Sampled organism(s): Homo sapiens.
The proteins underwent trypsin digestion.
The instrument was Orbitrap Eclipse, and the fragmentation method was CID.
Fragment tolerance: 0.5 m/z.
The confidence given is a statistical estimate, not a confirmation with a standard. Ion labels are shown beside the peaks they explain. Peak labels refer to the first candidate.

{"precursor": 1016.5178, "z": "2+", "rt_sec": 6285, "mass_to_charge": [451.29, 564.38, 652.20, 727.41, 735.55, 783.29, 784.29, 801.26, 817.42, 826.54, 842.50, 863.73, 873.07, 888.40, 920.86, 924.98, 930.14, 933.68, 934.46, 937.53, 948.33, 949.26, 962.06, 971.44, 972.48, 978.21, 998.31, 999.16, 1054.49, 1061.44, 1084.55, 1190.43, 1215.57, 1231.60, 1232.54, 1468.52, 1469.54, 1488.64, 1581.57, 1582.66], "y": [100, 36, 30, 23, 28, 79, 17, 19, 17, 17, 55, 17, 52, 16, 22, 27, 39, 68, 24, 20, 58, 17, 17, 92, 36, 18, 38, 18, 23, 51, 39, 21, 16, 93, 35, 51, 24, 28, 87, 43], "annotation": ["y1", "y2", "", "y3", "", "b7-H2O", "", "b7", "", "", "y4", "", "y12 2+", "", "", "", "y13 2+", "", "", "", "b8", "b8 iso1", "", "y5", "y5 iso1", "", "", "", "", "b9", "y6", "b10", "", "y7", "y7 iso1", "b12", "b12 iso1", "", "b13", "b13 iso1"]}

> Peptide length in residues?
14 residues in total.

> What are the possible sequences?
(ac)-MNPESSIFIEDYLK(tmtpro) - 0.99

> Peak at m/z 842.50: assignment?
The identity of the m/z 842.50 peak is y4: the last 4 residues (DYLK), charge 1+.